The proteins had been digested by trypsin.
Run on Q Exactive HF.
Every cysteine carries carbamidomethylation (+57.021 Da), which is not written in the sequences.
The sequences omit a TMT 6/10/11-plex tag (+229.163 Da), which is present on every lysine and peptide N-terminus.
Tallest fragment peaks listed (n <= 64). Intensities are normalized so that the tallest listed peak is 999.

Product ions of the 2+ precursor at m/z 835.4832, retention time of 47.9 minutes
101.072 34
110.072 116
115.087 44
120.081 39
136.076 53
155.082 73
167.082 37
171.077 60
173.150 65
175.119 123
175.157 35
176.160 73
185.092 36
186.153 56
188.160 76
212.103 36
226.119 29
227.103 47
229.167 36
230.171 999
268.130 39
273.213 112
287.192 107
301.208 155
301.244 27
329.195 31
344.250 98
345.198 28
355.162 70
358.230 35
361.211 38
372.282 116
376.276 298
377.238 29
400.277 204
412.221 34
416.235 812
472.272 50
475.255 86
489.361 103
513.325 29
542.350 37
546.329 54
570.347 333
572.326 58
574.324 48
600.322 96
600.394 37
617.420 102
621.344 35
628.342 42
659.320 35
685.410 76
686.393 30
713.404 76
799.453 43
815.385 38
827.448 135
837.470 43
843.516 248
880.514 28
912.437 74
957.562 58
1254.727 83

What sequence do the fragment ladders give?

The neutral mass of the precursor (m/z 835.4832, 2+) is 1668.952 Da.

The y series is read from the C-terminus and starts from water plus a proton (19.018):
y1 376.276: +357.258 = K(+229.16)
y2 489.361: +113.085 = L/I
y3 617.420: +128.059 = Q
y5 843.516: +226.096 = possibly E + P
y6 957.562: +114.046 = N
y ion 1254.727: +297.165 = residues left unassigned
The gap from the last y ion to the whole peptide (MH+) is 415.23, which corresponds to possibly W, or A + D, or E + G, after taking off the terminal +229.16

For the b series, read from the N-terminus and start from a proton (1.007):
b1 301.208: +300.201 = A with the terminal +229.16
b2 416.235: +115.027 = D
b4 600.322: +184.087 = possibly P + S
b5 713.404: +113.082 = L/I
b6 827.448: +114.044 = N

That gives AD<184.087>LN<226.096>QLK; these steps do not settle the rest. Mass does not tell L from I, so L stands for either.

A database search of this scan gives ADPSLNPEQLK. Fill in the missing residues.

- PS: calculated 184.085, observed 184.087
- PE: calculated 226.095, observed 226.096
The peptide's calculated mass is 1668.945 Da.

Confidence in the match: 99%
Ion assignments:
- Imm-Q, 101.072
- cleaved tag, 230.171
- a1, 273.213
- b1, 301.208
- internal-PEQ, 355.162
- y1, 376.276
- internal-PSLN, 412.221
- b2, 416.235
- y2, 489.361
- a4, 572.326
- b4, 600.322
- y3-NH3, 600.394
- y3, 617.420
- a5, 685.410
- b5, 713.404
- a6, 799.453
- b6, 827.448
- y5, 843.516
- y6, 957.562
- y9, 1254.727